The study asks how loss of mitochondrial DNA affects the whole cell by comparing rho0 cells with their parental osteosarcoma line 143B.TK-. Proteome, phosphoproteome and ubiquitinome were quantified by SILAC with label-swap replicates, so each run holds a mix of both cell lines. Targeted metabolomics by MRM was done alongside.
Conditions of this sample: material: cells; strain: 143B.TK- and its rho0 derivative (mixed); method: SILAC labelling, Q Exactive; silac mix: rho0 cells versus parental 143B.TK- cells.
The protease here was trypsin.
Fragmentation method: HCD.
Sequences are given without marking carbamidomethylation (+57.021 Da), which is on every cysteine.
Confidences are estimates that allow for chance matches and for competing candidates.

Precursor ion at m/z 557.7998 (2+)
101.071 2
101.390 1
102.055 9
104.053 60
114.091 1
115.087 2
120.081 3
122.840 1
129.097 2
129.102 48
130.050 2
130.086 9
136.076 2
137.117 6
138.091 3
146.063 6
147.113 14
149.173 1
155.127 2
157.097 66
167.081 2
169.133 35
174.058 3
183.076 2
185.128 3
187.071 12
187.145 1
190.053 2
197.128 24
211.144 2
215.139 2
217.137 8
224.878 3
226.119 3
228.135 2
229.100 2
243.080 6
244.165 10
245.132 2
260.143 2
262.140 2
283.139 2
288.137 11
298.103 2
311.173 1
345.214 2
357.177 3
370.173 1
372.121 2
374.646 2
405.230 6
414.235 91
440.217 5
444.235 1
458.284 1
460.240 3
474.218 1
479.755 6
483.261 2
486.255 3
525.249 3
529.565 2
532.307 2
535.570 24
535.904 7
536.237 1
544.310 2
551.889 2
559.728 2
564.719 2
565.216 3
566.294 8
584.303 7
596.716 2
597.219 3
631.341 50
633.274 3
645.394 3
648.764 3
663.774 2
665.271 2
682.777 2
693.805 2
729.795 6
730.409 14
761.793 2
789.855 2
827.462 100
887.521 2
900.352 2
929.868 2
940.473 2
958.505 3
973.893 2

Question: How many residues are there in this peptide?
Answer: A total of 10 residues.

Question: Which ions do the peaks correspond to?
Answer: y1 +K = 147.113; y2 +P = 244.165; y3 +T = 345.214; y5 +AQ = 544.310; y6 +S = 631.341; y7 +V = 730.409; y8 +P = 827.462; y8^2 = 414.235; y9 +M = 958.505; y9^2 = 479.755; b1 +[+43.0058]-L = 157.097; b2 +M = 288.137; y1-NH3 = 130.086; y8-H2O^2 = 405.230; a1 = 129.102; a2 = 260.143; PV-CO internal = 169.133; PV internal = 197.128; MP internal = 229.100; PVSAQT internal = 584.303; immonium Q = 101.071; immonium M = 104.053

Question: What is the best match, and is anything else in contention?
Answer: [+43.0058]-LMPVSAQTPK 0.99

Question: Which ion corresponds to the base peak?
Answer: m/z 827.462 is due to y8, that is, the last 8 residues (PVSAQTPK), charge 1+.

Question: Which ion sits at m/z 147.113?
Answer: m/z 147.113 is identified as y1, representing the last residue (K), charge 1+.

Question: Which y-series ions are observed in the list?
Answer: y1, y2, y3, y5, y6, y7, y8 and y9.